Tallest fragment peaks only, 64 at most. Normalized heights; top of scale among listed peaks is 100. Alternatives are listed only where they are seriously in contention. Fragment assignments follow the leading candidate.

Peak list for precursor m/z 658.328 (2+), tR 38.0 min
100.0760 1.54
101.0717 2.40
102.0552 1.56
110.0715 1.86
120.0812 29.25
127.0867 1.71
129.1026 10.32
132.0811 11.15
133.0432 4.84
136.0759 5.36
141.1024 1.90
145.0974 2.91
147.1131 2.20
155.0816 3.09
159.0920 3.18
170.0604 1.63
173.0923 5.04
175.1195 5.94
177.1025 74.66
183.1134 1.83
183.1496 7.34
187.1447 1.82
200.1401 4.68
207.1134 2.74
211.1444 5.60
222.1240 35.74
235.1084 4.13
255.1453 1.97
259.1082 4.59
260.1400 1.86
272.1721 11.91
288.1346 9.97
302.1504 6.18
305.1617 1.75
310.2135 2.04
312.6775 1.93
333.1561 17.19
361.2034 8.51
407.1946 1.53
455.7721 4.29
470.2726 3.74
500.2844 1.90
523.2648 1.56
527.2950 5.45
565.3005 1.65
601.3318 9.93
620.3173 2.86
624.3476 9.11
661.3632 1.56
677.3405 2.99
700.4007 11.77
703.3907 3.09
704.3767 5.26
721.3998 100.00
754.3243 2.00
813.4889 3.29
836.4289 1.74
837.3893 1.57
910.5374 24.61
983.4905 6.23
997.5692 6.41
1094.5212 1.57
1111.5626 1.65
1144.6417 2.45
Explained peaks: [(721.3998, "y7"), (177.1025, "a1"), (120.0812, "Imm-F"), (333.1561, "b2"), (624.3476, "y6"), (361.2034, "y7^2"), (983.4905, "y9"), (175.1195, "y1"), (527.2950, "y5"), (704.3767, "y7-17"), (470.2726, "y4"), (703.3907, "y7-18"), (155.0816, "PG internal"), (101.0717, "Imm-Q"), (255.1453, "y5-18^2"), (312.6775, "y6^2"), (305.1617, "a2"), (836.4289, "y8"), (127.0867, "PG-28 internal"), (1111.5626, "y10"), (1094.5212, "y10-17")]
Candidate sequences:
* (cam)-FQFDPPGPPTR	85%
Cleavages seen: 8 of 10

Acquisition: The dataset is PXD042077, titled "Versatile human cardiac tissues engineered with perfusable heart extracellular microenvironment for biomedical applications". organism=Sus scrofa domesticus. Experimental condition: material: decellularized heart extracellular matrix hydrogel. Proteins were proteolysed with trypsin. MS instrument: Q Exactive HF | fragmentation: HCD.